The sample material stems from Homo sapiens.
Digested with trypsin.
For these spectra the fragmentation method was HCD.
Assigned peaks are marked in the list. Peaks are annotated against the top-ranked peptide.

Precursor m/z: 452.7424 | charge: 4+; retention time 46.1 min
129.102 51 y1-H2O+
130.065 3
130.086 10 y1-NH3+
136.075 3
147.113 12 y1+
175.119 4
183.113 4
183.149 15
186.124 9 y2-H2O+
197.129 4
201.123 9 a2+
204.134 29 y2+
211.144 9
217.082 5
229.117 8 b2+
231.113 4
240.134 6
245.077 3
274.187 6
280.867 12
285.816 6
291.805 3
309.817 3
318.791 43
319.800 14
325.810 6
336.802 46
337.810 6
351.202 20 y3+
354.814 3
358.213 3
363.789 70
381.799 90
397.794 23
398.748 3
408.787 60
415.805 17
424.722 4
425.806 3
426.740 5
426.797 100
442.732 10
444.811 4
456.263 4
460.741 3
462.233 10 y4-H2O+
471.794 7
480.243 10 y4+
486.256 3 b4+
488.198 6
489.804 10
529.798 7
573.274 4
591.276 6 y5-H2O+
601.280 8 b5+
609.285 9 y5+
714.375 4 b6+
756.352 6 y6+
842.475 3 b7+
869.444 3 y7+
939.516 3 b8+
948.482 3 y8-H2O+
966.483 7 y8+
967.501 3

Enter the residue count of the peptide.
15 residues.

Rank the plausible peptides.
  LDEKDLKPLFEEFGK, confident

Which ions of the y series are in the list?
y1, y2, y3, y4, y5, y6, y7 and y8.